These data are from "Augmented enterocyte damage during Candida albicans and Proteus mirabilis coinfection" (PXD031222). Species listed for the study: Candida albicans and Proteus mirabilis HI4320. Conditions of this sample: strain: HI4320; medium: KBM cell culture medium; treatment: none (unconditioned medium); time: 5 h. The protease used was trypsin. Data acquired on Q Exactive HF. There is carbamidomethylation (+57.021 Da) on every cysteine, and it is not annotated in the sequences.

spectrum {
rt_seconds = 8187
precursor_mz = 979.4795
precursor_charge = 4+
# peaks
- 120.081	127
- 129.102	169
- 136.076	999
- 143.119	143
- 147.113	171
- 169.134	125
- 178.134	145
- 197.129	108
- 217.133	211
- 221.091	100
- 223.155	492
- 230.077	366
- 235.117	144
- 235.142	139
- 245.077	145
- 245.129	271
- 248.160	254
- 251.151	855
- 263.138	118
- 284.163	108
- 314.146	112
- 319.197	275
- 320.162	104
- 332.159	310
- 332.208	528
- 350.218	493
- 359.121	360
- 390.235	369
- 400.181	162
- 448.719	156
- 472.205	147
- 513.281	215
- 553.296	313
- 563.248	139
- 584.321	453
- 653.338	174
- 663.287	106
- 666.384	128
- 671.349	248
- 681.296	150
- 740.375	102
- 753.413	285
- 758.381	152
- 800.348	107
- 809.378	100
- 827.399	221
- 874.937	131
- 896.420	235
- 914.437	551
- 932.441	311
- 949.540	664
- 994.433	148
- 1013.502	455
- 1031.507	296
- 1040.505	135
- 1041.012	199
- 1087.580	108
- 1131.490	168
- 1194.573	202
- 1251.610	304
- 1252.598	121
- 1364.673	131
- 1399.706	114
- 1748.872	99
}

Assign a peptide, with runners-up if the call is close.
HLVYASSSSVYGLNDELPFSPHDQANHPVSLYAATK, 99%

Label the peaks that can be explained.
Imm-Y = 136.076 | b2 = 251.151 | y9 = 949.540 | b9-18 = 914.437 | b3-18 = 332.208 | b3 = 350.218 | a2 = 223.155 | b10-18 = 1013.502 | b5 = 584.321 | y4 = 390.235 | internal-ND = 230.077 | internal-NDE = 359.121 | y5 = 553.296 | b9 = 932.441 | internal-PFS = 332.159 | b12 = 1251.610 | b10 = 1031.507 | y7 = 753.413 | y3 = 319.197 | internal-PF = 245.129 | y2 = 248.160 | b6 = 671.349 | b8-18 = 827.399 | b4 = 513.281 | internal-PF-28 = 217.133 | b11 = 1194.573 | b19(2+) 13C = 1041.012 | b6-18 = 653.338 | y1 = 147.113 | y1-18 = 129.102 | internal-GLND = 400.181 | b7 = 758.381 | internal-PFSPHD = 681.296 | internal-LNDE = 472.205 | internal-DE = 245.077 | internal-PH = 235.117 | internal-VY-28 = 235.142 | b19(2+) = 1040.505 | y16(2+) = 874.937 | b13 = 1364.673 | y6 = 666.384 | Imm-F = 120.081 | internal-PV-28 = 169.134 | internal-VY = 263.138 | internal-QAN = 314.146 | internal-PV = 197.129 | internal-PVS = 284.163 | internal-PHDQAN = 663.287 | internal-VYG = 320.162 | b7-18 = 740.375 | internal-YG = 221.091 | y16 = 1748.872